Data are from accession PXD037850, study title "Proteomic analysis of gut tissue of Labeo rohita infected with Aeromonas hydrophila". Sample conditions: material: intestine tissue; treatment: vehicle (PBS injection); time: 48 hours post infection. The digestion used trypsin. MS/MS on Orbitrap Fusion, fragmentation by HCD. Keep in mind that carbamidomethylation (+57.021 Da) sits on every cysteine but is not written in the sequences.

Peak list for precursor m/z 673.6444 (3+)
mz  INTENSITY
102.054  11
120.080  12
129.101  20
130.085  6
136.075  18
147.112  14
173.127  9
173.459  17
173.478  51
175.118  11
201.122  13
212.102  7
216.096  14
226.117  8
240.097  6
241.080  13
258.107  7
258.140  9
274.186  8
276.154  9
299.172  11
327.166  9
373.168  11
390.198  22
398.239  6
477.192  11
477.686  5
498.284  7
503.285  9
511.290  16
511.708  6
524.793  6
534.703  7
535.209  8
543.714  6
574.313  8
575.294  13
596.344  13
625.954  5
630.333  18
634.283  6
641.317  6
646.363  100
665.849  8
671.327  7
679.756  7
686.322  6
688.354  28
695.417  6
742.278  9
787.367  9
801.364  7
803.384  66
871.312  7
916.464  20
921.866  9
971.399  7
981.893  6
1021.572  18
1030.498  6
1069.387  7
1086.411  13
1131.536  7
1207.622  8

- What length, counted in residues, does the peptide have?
  Peptide length = 17 residues.

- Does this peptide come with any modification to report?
  No modification to report.

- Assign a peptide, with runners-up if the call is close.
  QEEKDEETNIDNALNEK
P(correct): 99%

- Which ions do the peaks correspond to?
  102.05  imm E
129.10  y(1)-18
130.09  y(1)-17
147.11  y(1)
240.10  b(2)-18
241.08  b(2)-17
258.11  b(2)
258.14  y(2)-18
276.15  y(2)
299.17  internal NAL
373.17  y(3)-17
390.20  y(3)
503.29  y(4)
543.71  b(9)-17(2+)
574.31  y(5)
671.33  y(6)-17
686.32  y(12)-18(2+)
688.35  y(6)
742.28  b(6)-17
803.38  y(7)
871.31  b(7)-17
916.46  y(8)
971.40  b(8)-18
1030.50  y(9)
1086.41  b(9)-17
1131.54  y(10)

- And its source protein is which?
  Monocarboxylate transporter 1 (H4Q32_007266, A0ABQ8MFH5), residues 437 to 453.

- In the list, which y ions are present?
  y1, y2, y3, y4, y5, y6, y7, y8, y9 and y10.